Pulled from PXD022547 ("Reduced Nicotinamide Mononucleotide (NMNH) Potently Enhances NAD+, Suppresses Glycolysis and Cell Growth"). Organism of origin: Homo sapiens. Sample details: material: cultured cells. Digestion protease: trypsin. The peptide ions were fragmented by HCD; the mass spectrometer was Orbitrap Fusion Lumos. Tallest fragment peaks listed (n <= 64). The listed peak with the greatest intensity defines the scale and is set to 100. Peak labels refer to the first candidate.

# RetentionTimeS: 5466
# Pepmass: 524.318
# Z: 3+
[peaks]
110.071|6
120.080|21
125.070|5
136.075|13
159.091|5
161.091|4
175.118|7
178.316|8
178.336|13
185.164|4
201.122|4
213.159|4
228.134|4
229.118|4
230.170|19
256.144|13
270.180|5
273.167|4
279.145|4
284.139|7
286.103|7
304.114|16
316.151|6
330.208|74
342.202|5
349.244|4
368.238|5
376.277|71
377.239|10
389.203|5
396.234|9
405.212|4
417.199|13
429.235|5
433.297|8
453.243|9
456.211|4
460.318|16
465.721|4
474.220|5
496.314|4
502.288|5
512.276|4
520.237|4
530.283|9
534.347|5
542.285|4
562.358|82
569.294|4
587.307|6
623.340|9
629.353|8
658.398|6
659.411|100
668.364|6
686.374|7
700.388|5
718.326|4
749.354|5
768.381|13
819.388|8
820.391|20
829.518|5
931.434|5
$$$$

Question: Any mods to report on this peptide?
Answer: Reportable modification: yes; a TMT 6/10/11-plex tag on K12.

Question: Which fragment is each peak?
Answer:
  376.277 y1
  562.358 y2
  659.411 y3
  330.208 y3++
  829.518 y5
  304.114 b3
  417.199 b4
  530.283 b5
  629.353 b6
  273.167 y2-NH3++
  286.103 b3-H2O
  512.276 b5-H2O
  161.091 a2
  389.203 a4
  502.288 a5
  185.164 internal-IV-CO
  201.122 internal-DL-CO
  213.159 internal-IV
  229.118 internal-DL
  256.144 internal-PW-CO
  270.180 internal-VLG
  284.139 internal-PW
  316.151 internal-SDL
  342.202 internal-DLI
  429.235 internal-SDLI
  159.091 Imm-W
  230.170 whole tag

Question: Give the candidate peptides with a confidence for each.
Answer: TSDLIVLGLPWK(+229.16) [secure, 99%]

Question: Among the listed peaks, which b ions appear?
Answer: b3, b4, b5 and b6.

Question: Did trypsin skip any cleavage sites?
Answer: No, none.

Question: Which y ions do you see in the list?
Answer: y1, y2, y3 and y5.